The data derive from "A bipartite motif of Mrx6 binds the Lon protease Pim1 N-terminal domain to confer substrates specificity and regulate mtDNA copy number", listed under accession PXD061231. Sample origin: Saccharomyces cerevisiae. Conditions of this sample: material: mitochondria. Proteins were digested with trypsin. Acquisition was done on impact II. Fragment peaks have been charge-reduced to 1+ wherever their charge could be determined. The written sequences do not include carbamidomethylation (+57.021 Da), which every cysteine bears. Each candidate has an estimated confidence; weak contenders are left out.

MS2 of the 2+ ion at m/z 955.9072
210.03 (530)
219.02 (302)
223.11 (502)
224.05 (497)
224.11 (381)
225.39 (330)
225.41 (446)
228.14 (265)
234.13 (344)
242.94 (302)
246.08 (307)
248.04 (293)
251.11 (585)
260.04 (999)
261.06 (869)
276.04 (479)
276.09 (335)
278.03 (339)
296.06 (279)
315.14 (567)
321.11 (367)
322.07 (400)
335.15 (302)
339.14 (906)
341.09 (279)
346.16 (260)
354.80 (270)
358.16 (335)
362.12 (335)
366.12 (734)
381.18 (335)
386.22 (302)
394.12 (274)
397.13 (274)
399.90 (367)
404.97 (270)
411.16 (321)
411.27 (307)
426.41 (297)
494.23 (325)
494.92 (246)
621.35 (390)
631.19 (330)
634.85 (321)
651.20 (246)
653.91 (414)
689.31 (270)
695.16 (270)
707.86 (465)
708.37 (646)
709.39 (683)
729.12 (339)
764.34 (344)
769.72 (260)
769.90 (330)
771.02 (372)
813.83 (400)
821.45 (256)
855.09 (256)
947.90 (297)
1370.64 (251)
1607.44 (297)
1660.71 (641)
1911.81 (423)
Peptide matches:
1) SYDYDDDSEISFRGNK | 0.90
Modifications: none | Calculated mass: 1909.7966 Da | Precursor error: +1.7 ppm | Share of listed intensity explained: 16% | Cleavages seen: 5 of 15 | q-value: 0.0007 | Organism: Saccharomyces cerevisiae | Observed mass: 1909.800 Da
Matched peaks:
- y5, 621.35
- y6, 708.37
- y7, 821.45
- y14, 1660.71
- b2, 251.11
- b3, 366.12
- y13-H2O^2, 764.34
- a2, 223.11